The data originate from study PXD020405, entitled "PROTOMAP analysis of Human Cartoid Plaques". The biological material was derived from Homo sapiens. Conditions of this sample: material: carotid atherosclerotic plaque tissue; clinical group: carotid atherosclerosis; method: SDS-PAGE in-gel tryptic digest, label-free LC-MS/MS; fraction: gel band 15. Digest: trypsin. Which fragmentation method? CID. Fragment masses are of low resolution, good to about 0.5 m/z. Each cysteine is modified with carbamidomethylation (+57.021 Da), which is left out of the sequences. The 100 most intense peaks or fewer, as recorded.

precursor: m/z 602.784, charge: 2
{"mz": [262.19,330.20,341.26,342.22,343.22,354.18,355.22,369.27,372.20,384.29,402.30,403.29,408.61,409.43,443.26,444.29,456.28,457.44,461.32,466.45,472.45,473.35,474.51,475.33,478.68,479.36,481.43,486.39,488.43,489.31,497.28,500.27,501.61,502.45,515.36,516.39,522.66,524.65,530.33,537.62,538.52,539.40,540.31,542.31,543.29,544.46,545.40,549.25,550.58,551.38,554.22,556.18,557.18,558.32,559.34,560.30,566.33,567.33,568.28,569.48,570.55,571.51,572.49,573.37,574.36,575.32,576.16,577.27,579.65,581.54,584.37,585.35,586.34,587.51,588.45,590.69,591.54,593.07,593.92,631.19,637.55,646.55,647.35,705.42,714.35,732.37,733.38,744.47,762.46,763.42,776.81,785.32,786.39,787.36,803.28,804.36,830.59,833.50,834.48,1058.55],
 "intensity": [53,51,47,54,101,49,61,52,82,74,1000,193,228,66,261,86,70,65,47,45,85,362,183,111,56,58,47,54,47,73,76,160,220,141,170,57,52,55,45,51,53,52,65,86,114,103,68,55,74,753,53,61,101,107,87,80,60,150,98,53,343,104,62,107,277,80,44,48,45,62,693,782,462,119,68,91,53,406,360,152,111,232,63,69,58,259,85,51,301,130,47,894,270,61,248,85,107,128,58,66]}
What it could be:
#1 (fo)-GASQAGMTAPGTK (0.85)
#2 none of these (0.15)
PTMs: formylation on the N-terminus
Formula: C48H81N15O19S
Share of listed intensity explained: 36%
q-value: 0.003
Ion assignments: 402.30 y4+ | 785.32 b9-H2O+ | 473.35 y5+ | 762.46 y8+ | 574.36 y6+ | 443.26 b5+ | 732.37 b8+ | 803.28 b9+ | 403.29 y4+ 13C | 500.27 b6+ | 631.19 b7+ | 763.42 y8+ 13C | 833.50 y9+ | 444.29 b5+ 13C | 733.38 b8+ 13C | 804.36 b9+ 13C | 372.20 b4+ | 575.32 y6+ 13C | 384.29 y4-H2O+ | 456.28 y5-NH3+ | 705.42 y7+ | 1058.55 b12+ | 355.22 b4-NH3+ | 714.35 b8-H2O+ | 834.48 y9+ 13C | 744.47 y8-H2O+ | 354.18 b4-H2O+